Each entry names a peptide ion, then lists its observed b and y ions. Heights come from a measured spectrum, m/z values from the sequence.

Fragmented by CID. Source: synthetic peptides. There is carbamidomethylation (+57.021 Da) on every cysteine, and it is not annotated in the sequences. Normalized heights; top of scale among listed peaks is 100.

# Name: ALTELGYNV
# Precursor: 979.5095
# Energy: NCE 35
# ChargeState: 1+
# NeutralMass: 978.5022
(286.176,1) [b3]
(395.193,2) [y3]
(415.219,5) [b4]
(452.214,3) [y4]
(528.303,21) [b5]
(565.298,26) [y5]
(585.324,21) [b6]
(694.341,13) [y6]
(748.388,100) [b7]
(795.388,22) [y7]
(862.430,54) [b8]
(908.472,1) [y8]

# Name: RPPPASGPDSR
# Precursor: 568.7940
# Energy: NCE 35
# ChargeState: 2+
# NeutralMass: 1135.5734
(175.119,2) [y1]
(254.161,2) [b2]
(262.151,58) [y2]
(332.182,1) [b7++]
(345.164,1) [y7++]
(351.214,1) [b3]
(377.178,1) [y3]
(380.709,1) [b8++]
(393.691,1) [y8++]
(438.222,1) [b9++]
(442.217,4) [y9++]
(448.267,1) [b4]
(474.231,1) [y4]
(481.738,1) [b10++]
(490.743,31) [y10++]
(531.252,4) [y5]
(606.336,1) [b6]
(618.284,1) [y6]
(663.357,3) [b7]
(760.410,3) [b8]
(786.374,2) [y8]
(875.437,100) [b9]
(883.427,4) [y9]
(962.469,3) [b10]
(980.480,16) [y10]

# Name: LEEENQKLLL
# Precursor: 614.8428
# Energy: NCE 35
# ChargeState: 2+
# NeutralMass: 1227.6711
(243.134,10) [b2]
(245.186,16) [y2]
(358.270,2) [y3]
(372.177,4) [b3]
(429.258,1) [y7++]
(436.211,2) [b7++]
(486.365,6) [y4]
(492.753,41) [b8++]
(493.779,6) [y8++]
(501.219,7) [b4]
(549.295,100) [b9++]
(558.301,6) [y9++]
(614.424,1) [y5]
(615.262,1) [b5]
(728.466,9) [y6]
(743.321,11) [b6]
(857.509,6) [y7]
(871.416,10) [b7]
(984.500,55) [b8]
(986.552,15) [y8]
(1097.584,12) [b9]
(1115.594,1) [y9]

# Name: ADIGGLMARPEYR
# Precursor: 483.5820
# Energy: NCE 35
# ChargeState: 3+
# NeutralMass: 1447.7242
(175.119,1) [y1]
(187.071,6) [b2]
(300.155,7) [b3]
(338.182,1) [y2]
(357.177,4) [b4]
(360.693,3) [y5++]
(396.212,7) [y6++]
(414.198,1) [b5]
(443.234,8) [b9++]
(461.732,13) [y7++]
(467.225,1) [y3]
(518.274,3) [y8++]
(527.282,2) [b6]
(546.785,26) [y9++]
(556.282,1) [b11++]
(564.278,8) [y4]
(575.295,100) [y10++]
(631.837,73) [y11++]
(658.323,1) [b7]
(689.351,8) [y12++]
(729.360,1) [b8]
(885.461,1) [b9]

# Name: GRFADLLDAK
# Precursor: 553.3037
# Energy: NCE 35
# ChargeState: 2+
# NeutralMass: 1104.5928
(214.130,1) [b2]
(218.150,28) [y2]
(274.135,1) [b5++]
(280.176,1) [y5++]
(330.677,1) [b6++]
(333.177,7) [y3]
(361.198,1) [b3]
(373.208,1) [y7++]
(387.219,1) [b7++]
(432.235,1) [b4]
(444.732,3) [b8++]
(446.261,2) [y4]
(480.251,1) [b9++]
(524.793,1) [y9++]
(547.262,35) [b5]
(559.345,13) [y5]
(660.346,7) [b6]
(674.372,2) [y6]
(745.409,3) [y7]
(773.430,13) [b7]
(888.457,100) [b8]
(892.477,5) [y8]
(959.495,21) [b9]

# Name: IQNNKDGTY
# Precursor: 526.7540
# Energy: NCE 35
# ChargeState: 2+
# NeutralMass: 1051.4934
(182.081,23) [y1]
(242.150,30) [b2]
(283.129,8) [y2]
(292.140,4) [y5++]
(340.150,6) [y3]
(349.161,4) [y6++]
(356.193,14) [b3]
(406.183,11) [y7++]
(436.217,14) [b8++]
(455.177,11) [y4]
(470.212,44) [y8++]
(470.236,44) [b4]
(583.272,7) [y5]
(697.315,9) [y6]
(770.379,5) [b7]
(811.358,100) [y7]
(871.427,28) [b8]

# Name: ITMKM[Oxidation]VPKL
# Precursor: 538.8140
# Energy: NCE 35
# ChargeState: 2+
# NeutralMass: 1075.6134
(215.139,5) [b2]
(260.197,7) [y2]
(302.180,1) [y5++]
(311.159,2) [b5++]
(346.180,2) [b3]
(357.250,20) [y3]
(366.228,5) [y6++]
(409.219,7) [b7++]
(431.748,19) [y7++]
(456.318,9) [y4]
(473.267,100) [b8++]
(482.272,63) [y8++]
(603.353,8) [y5]
(621.310,6) [b5]
(720.378,23) [b6]
(731.448,17) [y6]
(817.431,12) [b7]
(862.489,16) [y7]
(945.526,14) [b8]
(963.537,5) [y8]

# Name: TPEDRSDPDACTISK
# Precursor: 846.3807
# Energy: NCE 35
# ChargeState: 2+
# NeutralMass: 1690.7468
(328.150,1) [b3]
(347.229,2) [y3]
(401.172,1) [b7++]
(443.177,2) [b4]
(446.216,1) [y8++]
(448.277,3) [y4]
(503.729,1) [y9++]
(507.212,1) [b9++]
(542.731,2) [b10++]
(547.245,1) [y10++]
(599.278,2) [b5]
(608.307,5) [y5]
(622.746,2) [b11++]
(625.296,14) [y11++]
(673.270,5) [b12++]
(679.344,37) [y6]
(682.809,17) [y12++]
(686.310,2) [b6]
(729.812,4) [b13++]
(747.330,10) [y13++]
(773.328,4) [b14++]
(794.371,1) [y7]
(795.857,4) [y14++]
(801.337,100) [b7]
(891.424,98) [y8]
(898.390,1) [b8]
(1006.451,2) [y9]
(1013.417,35) [b9]
(1084.454,8) [b10]
(1093.483,3) [y10]
(1244.485,5) [b11]
(1249.584,4) [y11]
(1345.532,4) [b12]
(1364.611,1) [y12]
(1458.617,12) [b13]
(1493.654,1) [y13]
(1545.649,3) [b14]

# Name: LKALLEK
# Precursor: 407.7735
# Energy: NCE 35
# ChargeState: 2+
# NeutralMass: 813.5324
(147.113,3) [y1]
(242.186,16) [b2]
(270.199,1) [b5++]
(276.155,2) [y2]
(313.223,3) [b3]
(351.231,14) [y6++]
(389.239,5) [y3]
(426.307,2) [b4]
(502.324,8) [y4]
(539.392,2) [b5]
(573.361,100) [y5]
(668.434,8) [b6]
(701.456,8) [y6]

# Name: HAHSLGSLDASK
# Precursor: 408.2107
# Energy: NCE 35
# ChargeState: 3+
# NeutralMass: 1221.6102
(147.113,2) [y1]
(153.095,1) [y3++]
(173.585,4) [b3++]
(209.103,3) [b2]
(217.101,5) [b4++]
(234.145,1) [y2]
(267.150,1) [y5++]
(273.643,15) [b5++]
(302.154,9) [b6++]
(305.182,12) [y3]
(310.666,2) [y6++]
(339.177,1) [y7++]
(345.670,9) [b7++]
(346.162,9) [b3]
(402.212,100) [b8++]
(420.209,7) [y4]
(433.194,8) [b4]
(439.235,2) [y9++]
(459.725,15) [b9++]
(495.244,4) [b10++]
(507.764,1) [y10++]
(533.293,5) [y5]
(538.760,2) [b11++]
(543.283,2) [y11++]
(546.278,2) [b5]
(603.300,2) [b6]
(620.325,7) [y6]
(677.346,45) [y7]
(690.332,1) [b7]
(790.430,2) [y8]
(803.416,1) [b8]
(877.463,1) [y9]
(918.443,1) [b9]

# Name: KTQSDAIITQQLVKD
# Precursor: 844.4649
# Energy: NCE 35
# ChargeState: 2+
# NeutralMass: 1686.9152
(262.140,20) [y2]
(358.208,11) [b3]
(361.208,16) [y3]
(416.232,1) [y7++]
(429.240,2) [b8++]
(445.241,4) [b4]
(474.292,11) [y4]
(479.764,5) [b9++]
(529.316,1) [y9++]
(560.267,39) [b5]
(602.351,14) [y5]
(607.822,26) [b11++]
(622.348,2) [y11++]
(631.305,20) [b6]
(664.364,25) [b12++]
(713.899,19) [b13++]
(730.409,17) [y6]
(744.389,75) [b7]
(777.946,32) [b14++]
(780.417,17) [y14++]
(831.457,75) [y7]
(857.473,69) [b8]
(944.541,94) [y8]
(958.520,27) [b9]
(1057.625,35) [y9]
(1086.579,27) [b10]
(1128.662,64) [y10]
(1214.638,28) [b11]
(1243.689,16) [y11]
(1327.722,44) [b12]
(1330.721,29) [y12]
(1426.790,100) [b13]
(1458.780,13) [y13]
(1559.828,23) [y14]